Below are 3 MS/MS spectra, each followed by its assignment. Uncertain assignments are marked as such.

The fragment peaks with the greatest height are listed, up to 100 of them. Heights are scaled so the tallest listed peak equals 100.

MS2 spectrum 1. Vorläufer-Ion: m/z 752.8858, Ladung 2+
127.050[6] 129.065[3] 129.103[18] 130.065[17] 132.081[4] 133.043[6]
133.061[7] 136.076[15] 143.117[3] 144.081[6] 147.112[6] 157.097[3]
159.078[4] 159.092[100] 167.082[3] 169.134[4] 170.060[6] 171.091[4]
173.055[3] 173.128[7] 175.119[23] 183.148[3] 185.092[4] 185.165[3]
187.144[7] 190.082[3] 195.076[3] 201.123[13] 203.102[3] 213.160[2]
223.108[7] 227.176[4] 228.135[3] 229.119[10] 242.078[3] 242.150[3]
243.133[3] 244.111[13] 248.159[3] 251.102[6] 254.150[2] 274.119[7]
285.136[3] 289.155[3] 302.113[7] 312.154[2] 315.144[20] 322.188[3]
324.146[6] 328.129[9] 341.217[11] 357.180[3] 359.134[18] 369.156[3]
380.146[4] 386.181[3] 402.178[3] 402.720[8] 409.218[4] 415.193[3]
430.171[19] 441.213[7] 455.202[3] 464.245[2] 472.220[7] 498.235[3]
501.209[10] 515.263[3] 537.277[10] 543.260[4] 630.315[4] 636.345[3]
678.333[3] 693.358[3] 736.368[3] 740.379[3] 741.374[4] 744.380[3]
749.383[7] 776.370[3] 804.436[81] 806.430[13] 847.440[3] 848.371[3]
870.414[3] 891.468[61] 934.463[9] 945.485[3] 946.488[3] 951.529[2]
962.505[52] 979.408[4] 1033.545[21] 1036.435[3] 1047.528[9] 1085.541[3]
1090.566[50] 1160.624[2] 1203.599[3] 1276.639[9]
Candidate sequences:
  IDWGAASPAVQSFR - high
What each peak is:
internal GA: 129.065
internal SP-CO: 157.097
internal AS: 159.078
Imm-W: 159.092
internal SP-H2O: 167.082
y1: 175.119
internal SP: 185.092
a2: 201.123
internal VQ: 228.135
b2: 229.119
internal DW-CO: 274.119
internal DW: 302.113
internal WGA: 315.144
y2: 322.188
internal DWG: 359.134
internal WGAA: 386.181
y7++: 402.720
y3: 409.218
b3: 415.193
internal DWGA: 430.171
b4: 472.220
a5: 515.263
y4: 537.277
b5: 543.260
y12-NH3++: 630.315
y5: 636.345
y7: 804.436
y8: 891.468
y9-NH3: 945.485
y9-NH3 isotope: 946.488
y9: 962.505
y10: 1033.545
y11: 1090.566
y12: 1276.639

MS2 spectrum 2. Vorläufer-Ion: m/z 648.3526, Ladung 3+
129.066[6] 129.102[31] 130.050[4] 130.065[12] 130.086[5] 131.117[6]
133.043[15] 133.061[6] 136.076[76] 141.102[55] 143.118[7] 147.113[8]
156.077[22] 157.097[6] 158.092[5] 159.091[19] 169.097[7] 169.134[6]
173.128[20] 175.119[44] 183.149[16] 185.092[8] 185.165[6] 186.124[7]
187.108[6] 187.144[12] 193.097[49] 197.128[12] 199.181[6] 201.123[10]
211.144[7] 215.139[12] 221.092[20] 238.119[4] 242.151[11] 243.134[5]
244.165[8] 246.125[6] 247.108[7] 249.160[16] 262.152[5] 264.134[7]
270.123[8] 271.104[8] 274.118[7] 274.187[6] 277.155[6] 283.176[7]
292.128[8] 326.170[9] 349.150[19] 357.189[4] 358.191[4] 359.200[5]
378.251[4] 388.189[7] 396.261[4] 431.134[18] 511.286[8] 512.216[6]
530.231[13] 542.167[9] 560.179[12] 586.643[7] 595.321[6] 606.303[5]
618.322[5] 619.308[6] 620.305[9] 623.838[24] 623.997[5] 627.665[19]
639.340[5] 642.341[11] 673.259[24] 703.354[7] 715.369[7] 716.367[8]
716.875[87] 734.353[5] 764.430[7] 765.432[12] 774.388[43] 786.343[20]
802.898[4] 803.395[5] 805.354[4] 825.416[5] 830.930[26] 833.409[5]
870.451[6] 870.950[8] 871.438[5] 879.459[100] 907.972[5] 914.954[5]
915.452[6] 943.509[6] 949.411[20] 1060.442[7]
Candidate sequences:
  K[Carbamidomethyl]PIDWGAASPAVQSFRR - low
  [Carbamidomethyl]-KPIDWGAASPAVQSFRR - very low
Too few site-determining ions to place the modification firmly.
What each peak is (first sequence):
y1-NH3: 158.092
Imm-W: 159.091
y1: 175.119
b2: 283.176
internal PID: 326.170
b3-H2O: 378.251
b3: 396.261
b4: 511.286
y16+++: 586.643
y11++: 595.321
y12++: 623.838
p-H2O+++: 642.341
y13++: 716.875
y14++: 774.388
b7: 825.416
y15++: 830.930
y16-H2O++: 870.451
y16-NH3++: 870.950
y16++: 879.459
y8-NH3: 943.509

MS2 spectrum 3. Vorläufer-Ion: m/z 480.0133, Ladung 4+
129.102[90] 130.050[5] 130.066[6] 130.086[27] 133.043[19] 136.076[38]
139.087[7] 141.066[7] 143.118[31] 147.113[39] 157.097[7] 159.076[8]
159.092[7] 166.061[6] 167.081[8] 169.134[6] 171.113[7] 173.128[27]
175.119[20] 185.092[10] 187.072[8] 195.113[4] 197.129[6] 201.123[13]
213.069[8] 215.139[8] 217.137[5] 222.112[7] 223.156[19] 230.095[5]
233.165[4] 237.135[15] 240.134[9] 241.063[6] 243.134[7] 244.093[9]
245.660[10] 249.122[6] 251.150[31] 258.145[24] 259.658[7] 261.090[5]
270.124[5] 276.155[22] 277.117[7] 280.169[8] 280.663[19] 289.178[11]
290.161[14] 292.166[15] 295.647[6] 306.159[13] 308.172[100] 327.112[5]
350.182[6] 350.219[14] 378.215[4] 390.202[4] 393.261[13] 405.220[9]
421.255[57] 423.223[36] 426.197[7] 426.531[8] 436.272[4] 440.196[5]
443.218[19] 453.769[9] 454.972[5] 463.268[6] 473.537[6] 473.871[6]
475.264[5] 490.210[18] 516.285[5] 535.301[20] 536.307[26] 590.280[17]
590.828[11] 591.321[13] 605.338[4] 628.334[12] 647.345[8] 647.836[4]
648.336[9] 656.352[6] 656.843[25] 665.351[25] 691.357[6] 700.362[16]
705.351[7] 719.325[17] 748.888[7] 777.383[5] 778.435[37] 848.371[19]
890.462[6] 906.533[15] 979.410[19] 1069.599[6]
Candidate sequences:
  AVHLPSGGQ[Deamidated]YKIQ[Deamidated]IFEK - fairly high
What each peak is:
y1-H2O: 129.102
y2-NH3++: 130.066
y1-NH3: 130.086
Imm-Y: 136.076
a2: 143.118
y1: 147.113
internal PS-CO: 157.097
internal GQ[Deamidated]-CO: 159.076
internal PS-H2O: 167.081
b2: 171.113
internal PS: 185.092
internal GQ[Deamidated]: 187.072
internal IQ[Deamidated]-CO: 215.139
internal HL-CO: 223.156
internal VH: 237.135
internal IQ[Deamidated]: 243.134
internal GGQ[Deamidated]: 244.093
internal FE-CO: 249.122
internal HL: 251.150
y2-H2O: 258.145
b5++: 259.658
y2: 276.155
internal FE: 277.117
b3-H2O: 290.161
internal YK: 292.166
b3: 308.172
internal VHL: 350.219
internal Q[Deamidated]IF: 390.202
a4: 393.261
b4: 421.255
y3: 423.223
y7++: 453.769
y8++: 535.301
y4: 536.307
b6: 605.338
y10++: 628.334
y5-H2O: 647.345
y11-H2O++: 647.836
y11++: 656.843
y5: 665.351
b13++: 691.357
y12++: 700.362
y13++: 748.888
y6: 778.435
y7: 906.533
y8: 1069.599

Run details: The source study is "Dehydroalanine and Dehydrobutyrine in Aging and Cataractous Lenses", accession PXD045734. Sampled organism(s): Homo sapiens. The peptides come from proteins digested with trypsin. These are HCD spectra acquired on Q Exactive.